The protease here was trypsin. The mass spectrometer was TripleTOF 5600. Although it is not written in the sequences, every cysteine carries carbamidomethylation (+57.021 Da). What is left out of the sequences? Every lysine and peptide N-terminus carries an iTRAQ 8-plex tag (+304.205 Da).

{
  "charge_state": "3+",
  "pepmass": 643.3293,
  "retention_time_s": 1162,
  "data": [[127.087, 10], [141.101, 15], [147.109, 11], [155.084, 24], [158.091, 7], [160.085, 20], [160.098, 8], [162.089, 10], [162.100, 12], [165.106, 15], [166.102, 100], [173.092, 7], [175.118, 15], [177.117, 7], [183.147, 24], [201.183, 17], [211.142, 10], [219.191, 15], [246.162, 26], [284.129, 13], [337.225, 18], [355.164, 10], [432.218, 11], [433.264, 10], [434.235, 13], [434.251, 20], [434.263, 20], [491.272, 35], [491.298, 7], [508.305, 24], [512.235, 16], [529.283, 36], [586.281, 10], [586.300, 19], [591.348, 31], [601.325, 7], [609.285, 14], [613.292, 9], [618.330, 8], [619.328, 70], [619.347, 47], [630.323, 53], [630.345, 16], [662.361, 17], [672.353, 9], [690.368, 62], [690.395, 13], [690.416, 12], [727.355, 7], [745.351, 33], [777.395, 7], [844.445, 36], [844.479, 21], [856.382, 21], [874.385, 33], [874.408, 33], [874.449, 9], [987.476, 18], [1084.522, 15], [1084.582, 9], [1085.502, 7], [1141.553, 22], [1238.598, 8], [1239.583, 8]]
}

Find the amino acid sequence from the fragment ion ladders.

The precursor has m/z 643.3293 and charge 3+, which gives a neutral mass of 1926.966 Da.

With water plus a proton (19.018) as the starting point, the y ladder from the C-terminus reads:
y1 175.118: +156.100 = R
y 432.218: +257.100 = a gap, perhaps A + W, or C(+57.02) + P, or E + Q
y 529.283: +97.065 = P
y 630.323: +101.040 = T
y 745.351: +115.028 = D
y 874.385: +129.034 = E
y 987.476: +113.091 = L/I
y 1084.522: +97.046 = P
y 1141.553: +57.031 = G
y 1238.598: +97.045 = P
Spacing between the final y ion and MH+: 689.38 = a gap (residues unknown)

Take a proton (1.007) as the start and read the b series from the N-terminus:
b1 434.251: +433.244 = E with the terminal +304.21
b2 491.272: +57.021 = G
b3 619.328: +128.056 = Q
b4 690.368: +71.040 = A
b6 844.445: +154.077 = a gap, perhaps G + P

Reading, N- to C-terminus: EGQAPGPLEDTP(257.100 Da)R (unresolved stretches are given as masses). L is written for L/I.

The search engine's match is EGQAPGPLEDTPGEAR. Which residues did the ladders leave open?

257.100 = GEA (calculated 257.101)
Peptide mass: 1926.959 Da (calculated).

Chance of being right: 99%
Matched peaks: {"b3": 619.328, "b4": 690.368, "y6": 630.323, "y5": 529.283, "b6": 844.445, "b2": 491.272, "y7": 745.351, "y8": 874.385, "a3": 591.348, "int(PL-CO)": 183.147, "y11": 1141.553, "y8-H2O": 856.382, "b1": 434.251, "y9": 987.476, "y1": 175.118, "y10": 1084.522, "int(PGPLED)": 609.285, "y4": 432.218, "int(PL)": 211.142, "y6-NH3": 613.292, "b4-H2O": 672.353, "y12": 1238.598, "b3-H2O": 601.325, "y1-NH3": 158.091}